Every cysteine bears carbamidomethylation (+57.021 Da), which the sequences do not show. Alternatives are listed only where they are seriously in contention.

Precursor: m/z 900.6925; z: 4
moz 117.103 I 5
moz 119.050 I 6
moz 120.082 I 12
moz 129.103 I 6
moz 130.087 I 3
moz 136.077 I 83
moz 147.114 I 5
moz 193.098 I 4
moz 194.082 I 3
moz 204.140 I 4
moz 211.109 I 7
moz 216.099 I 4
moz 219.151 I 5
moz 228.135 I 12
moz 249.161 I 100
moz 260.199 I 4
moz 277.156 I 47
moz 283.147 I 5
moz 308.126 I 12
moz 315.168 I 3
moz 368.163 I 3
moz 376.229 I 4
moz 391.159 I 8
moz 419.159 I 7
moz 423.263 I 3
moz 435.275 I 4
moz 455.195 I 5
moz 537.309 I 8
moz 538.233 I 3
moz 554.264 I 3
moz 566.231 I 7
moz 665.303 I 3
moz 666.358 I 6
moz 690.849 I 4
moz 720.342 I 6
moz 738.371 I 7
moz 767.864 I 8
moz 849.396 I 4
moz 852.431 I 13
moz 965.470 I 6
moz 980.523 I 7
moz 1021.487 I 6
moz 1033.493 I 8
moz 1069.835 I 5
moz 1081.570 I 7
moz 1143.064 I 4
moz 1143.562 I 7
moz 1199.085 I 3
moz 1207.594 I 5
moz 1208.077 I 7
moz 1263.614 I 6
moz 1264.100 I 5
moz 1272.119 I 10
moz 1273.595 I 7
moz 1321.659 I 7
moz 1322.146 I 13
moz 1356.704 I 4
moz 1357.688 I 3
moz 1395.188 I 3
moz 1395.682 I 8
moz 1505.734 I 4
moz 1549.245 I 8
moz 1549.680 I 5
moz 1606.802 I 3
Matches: {"YIVQSGYFVEENLQHWSYFQTKWENYLK": 0.99}
Modified residues: none
Elemental formula: C172H235N39O47
Calculated monoisotopic mass: 3598.7198 Da
Error: +5.9 ppm
Intensity explained: 70%
Organism: Homo sapiens
Explained peaks:
- 147.114: y1
- 260.199: y2
- 423.263: y3
- 537.309: y4
- 666.358: y5
- 852.431: y6
- 980.523: y7
- 1081.570: y8
- 1356.704: y10
- 1606.802: y12
- 965.470: y14^2
- 1143.064: y17^2
- 1207.594: y18^2
- 1272.119: y19^2
- 1321.659: y20^2
- 1395.188: y21^2
- 277.156: b2
- 376.229: b3
- 129.103: y1-18
- 130.087: y1-17
- 1199.085: y18-17^2
- 1263.614: y19-17^2
- 249.161: a2
- 216.099: int(QS)
- 228.135: int(VQ)
- 308.126: int(SGY)
- 315.168: int(VQS)
- 368.163: int(GYF)
- 455.195: int(SGYF)
- 120.082: F immonium
- 136.077: Y immonium
- 1143.562: y17^2 13C
- 1395.682: y21^2 13C

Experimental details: The sample material stems from Homo sapiens. The digestion used trypsin. Tandem mass spectra were obtained by HCD.